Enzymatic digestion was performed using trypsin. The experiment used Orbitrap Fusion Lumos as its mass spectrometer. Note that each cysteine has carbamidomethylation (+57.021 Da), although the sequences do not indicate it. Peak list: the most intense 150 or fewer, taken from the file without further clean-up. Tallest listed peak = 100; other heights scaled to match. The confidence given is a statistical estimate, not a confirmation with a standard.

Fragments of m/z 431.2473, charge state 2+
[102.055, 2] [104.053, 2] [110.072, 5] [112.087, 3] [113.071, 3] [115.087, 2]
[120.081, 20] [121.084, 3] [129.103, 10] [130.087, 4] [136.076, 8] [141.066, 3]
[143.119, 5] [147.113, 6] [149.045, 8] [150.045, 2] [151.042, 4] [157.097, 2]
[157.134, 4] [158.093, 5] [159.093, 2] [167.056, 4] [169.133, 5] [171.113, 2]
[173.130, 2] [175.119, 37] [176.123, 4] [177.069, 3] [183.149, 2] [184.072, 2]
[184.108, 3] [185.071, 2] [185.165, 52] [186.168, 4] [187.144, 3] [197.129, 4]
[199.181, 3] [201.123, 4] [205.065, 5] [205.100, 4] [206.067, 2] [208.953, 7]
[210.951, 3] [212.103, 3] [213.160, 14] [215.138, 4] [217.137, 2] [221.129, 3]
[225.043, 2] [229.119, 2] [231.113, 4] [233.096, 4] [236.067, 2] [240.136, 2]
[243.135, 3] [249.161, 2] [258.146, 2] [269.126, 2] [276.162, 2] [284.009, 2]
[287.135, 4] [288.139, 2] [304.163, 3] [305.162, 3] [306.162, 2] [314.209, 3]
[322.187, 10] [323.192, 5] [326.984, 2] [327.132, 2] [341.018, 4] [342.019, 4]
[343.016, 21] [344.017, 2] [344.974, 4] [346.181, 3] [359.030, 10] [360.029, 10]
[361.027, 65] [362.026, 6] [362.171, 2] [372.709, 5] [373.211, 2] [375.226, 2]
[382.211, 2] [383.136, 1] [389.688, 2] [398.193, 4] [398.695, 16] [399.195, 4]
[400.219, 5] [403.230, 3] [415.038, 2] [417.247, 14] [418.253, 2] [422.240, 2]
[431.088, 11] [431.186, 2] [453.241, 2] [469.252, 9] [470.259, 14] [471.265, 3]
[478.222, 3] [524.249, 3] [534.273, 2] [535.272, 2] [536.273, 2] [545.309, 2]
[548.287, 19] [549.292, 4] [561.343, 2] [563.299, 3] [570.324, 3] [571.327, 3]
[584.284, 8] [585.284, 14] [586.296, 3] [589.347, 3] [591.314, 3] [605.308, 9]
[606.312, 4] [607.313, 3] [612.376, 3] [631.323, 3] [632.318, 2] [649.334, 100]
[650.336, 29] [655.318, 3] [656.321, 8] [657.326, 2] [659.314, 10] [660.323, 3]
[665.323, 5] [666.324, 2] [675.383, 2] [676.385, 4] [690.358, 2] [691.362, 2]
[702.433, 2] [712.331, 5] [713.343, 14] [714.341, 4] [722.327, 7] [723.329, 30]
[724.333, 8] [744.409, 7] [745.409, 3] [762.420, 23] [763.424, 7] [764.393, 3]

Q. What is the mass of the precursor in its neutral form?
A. 860.480 Da, obtained as 2 × (m/z − 1.00728).

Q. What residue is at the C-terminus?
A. R = arginine.

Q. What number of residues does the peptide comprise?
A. Its length is 7 residues.

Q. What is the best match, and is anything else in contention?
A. VLTMLER [0.99]

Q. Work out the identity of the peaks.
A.
- imm E, 102.055
- imm M, 104.053
- imm R-NH3, 112.087
- y1-NH3, 158.093
- y1, 175.119
- y1 isotope, 176.123
- a2, 185.165
- a2 isotope, 186.168
- b2, 213.160
- y2-NH3, 287.135
- y2-NH3 isotope, 288.139
- y2, 304.163
- b3, 314.209
- int LTM, 346.181
- y6-H2O++, 372.709
- y6-H2O++ isotope, 373.211
- y3-NH3, 400.219
- y3, 417.247
- y3 isotope, 418.253
- parent-H2O++, 422.240
- y4, 548.287
- y4 isotope, 549.292
- y5-H2O, 631.323
- y5, 649.334
- y5 isotope, 650.336
- y6-H2O, 744.409
- y6-H2O isotope, 745.409
- y6, 762.420
- y6 isotope, 763.424
Probably mixed in: TGKPSVIAMVER/3 at m/z 429.91, with y3 403.230, y4 534.273, b6 570.324, y5 605.308